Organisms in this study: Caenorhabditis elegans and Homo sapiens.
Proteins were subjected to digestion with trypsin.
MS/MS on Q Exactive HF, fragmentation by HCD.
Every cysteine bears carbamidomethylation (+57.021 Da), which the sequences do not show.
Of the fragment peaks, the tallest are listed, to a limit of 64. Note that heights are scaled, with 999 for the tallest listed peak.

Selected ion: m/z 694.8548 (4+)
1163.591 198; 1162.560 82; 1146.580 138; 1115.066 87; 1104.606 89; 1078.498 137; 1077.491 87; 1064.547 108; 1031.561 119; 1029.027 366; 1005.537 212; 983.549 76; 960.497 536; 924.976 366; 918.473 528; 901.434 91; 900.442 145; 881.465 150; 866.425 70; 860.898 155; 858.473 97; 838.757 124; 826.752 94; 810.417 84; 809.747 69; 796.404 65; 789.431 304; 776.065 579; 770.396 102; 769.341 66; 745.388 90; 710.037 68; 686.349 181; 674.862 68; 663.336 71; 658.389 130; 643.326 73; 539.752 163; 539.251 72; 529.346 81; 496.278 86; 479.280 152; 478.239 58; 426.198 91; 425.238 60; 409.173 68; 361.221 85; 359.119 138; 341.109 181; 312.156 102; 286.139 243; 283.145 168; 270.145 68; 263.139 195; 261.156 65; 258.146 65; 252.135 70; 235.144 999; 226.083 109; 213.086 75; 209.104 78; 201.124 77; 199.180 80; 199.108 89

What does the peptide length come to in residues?
It contains 25 residues.

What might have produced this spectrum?
- YVSTPTAHASGLNELYDRTPIEVSR, confident, 99%

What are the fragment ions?
199.11 [internal TP], 209.10 [internal AH], 235.14 [a2+], 252.14 [internal PTA-H2O], 258.15 [internal SGL], 263.14 [b2+], 270.15 [internal PTA], 286.14 [internal STP], 361.22 [y3+], 478.24 [internal PTAHA], 479.28 [y8++], 674.86 [y11++], 686.35 [y18+++], 710.04 [y19+++], 776.07 [y21+++], 796.40 [y13++], 809.75 [y22+++], 838.76 [y23+++], 881.47 [y15++], 901.43 [b17-H2O++], 924.98 [y16++], 960.50 [y17++], 1029.03 [y18++], 1064.55 [y19++], 1115.07 [y20++], 1163.59 [y21++]

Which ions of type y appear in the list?
y3, y8, y11, y13, y15, y16, y17, y18, y19, y20, y21, y22 and y23.